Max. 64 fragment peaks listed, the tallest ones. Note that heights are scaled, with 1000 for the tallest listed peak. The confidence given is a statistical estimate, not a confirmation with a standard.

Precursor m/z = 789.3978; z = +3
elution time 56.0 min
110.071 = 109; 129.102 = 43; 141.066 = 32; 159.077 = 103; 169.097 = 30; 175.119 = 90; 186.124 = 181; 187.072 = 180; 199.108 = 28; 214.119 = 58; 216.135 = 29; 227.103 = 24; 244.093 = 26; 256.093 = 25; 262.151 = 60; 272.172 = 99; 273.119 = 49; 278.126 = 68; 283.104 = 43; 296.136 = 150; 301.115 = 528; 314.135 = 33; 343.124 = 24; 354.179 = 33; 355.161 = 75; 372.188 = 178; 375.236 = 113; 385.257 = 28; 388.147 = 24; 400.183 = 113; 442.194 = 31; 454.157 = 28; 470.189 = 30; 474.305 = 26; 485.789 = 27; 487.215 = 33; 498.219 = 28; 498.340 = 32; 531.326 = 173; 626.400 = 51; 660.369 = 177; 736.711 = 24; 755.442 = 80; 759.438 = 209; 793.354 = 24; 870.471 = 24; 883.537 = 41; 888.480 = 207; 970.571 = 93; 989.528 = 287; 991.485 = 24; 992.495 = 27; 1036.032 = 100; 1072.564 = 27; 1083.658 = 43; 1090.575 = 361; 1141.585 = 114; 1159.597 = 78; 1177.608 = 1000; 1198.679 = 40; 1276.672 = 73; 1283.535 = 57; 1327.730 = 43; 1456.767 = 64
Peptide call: (+43.01)-TFRWRGENVSTTEVEGVLSR
Posterior probability: 0.99
Modified residues: carbamylation on the N-terminus
Error: -2.5 ppm
Intensity explained: 66%
Neutral mass: 2365.172 Da
Stretches of unproven order: T1-N8
Explained peaks:
- 175.12: y_1
- 262.15: y_2
- 375.24: y_3
- 474.31: y_4
- 531.33: y_5
- 660.37: y_6
- 759.44: y_7
- 888.48: y_8
- 989.53: y_9
- 1090.58: y_10
- 1177.61: y_11
- 1276.67: y_12
- 870.47: y_8-H2O
- 1072.56: y_10-H2O
- 1159.60: y_11-H2O
- 159.08: GE-CO internal
- 186.12: NV-CO internal
- 187.07: GE internal
- 214.12: NV internal
- 244.09: EN internal
- 283.10: GEN-H2O internal
- 301.12: GEN internal
- 400.18: GENV internal

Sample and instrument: Source species: Homo sapiens. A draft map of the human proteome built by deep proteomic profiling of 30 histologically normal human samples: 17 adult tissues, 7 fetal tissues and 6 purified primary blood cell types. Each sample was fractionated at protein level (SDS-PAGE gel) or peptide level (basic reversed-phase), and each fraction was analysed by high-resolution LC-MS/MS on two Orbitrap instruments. Sample conditions: clinical group: histologically normal; time: adult; material: testis; extract: basic reversed-phase peptide fractionation; method: basic reversed-phase fractionation, LTQ Orbitrap Elite; fraction: 21. Dissociation method: HCD.